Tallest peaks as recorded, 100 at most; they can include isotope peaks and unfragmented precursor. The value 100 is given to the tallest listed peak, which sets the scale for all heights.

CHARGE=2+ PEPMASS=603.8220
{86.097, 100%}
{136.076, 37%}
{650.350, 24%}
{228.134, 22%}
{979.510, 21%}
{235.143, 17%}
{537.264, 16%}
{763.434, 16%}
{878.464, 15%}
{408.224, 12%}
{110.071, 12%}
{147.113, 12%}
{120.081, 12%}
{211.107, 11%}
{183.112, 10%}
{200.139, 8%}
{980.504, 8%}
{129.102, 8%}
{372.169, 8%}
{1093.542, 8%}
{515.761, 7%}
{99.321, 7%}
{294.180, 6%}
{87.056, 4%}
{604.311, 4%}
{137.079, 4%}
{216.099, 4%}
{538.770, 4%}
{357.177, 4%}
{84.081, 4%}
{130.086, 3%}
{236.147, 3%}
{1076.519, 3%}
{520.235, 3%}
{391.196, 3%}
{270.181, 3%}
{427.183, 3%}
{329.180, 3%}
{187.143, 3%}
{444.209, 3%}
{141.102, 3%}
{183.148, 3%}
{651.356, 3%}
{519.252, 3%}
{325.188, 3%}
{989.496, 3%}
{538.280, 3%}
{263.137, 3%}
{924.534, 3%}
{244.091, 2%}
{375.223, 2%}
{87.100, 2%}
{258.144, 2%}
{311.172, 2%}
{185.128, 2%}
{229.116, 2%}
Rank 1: INTDILENFK, probability 99%
Mods: none
Molecular formula: C54H87N13O18
Calculated monoisotopic mass: 1205.6292 Da
Precursor mass error: +0.2 ppm
Bond coverage: 9 of 9
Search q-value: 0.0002
Protein match: CTD kinase subunit beta (CTK2, P46962)
Position in protein: 118-127
Species: Saccharomyces cerevisiae
Fragment assignments:
  147.113 y1
  294.180 y2
  408.224 y3
  537.264 y4
  650.350 y5
  763.434 y6
  878.464 y7
  979.510 y8
  1093.542 y9
  228.134 b2
  329.180 b3
  444.209 b4
  129.102 y1-H2O
  130.086 y1-NH3
  391.196 y3-NH3
  519.252 y4-H2O
  520.235 y4-NH3
  1076.519 y9-NH3
  538.280 y9-H2O 2+
  538.770 y9-NH3 2+
  211.107 b2-NH3
  311.172 b3-H2O
  427.183 b4-NH3
  200.139 a2
  216.099 int(NT)
  229.116 int(DI)
  244.091 int(EN)
  357.177 int(LEN)
  84.081 imm. K-NH3
  86.097 imm. L/I
  87.056 imm. N
  120.081 imm. F
  87.100 imm. L/I isotope
  651.356 y5 isotope

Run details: The biological material was derived from Saccharomyces cerevisiae. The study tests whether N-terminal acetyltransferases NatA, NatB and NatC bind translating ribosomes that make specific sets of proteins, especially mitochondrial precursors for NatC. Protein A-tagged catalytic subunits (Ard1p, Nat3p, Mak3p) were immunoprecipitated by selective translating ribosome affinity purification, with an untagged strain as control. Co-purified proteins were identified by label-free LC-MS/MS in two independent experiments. Conditions of this sample: strain: BY4741; material: cells; genotype: ARD1-protein A tagged; treatment: bait Ard1p (NatA); extract: IgG affinity purification of translating ribosomes (sel-TRAP). The sample was digested using trypsin. Fragmentation: HCD; instrument: Q Exactive.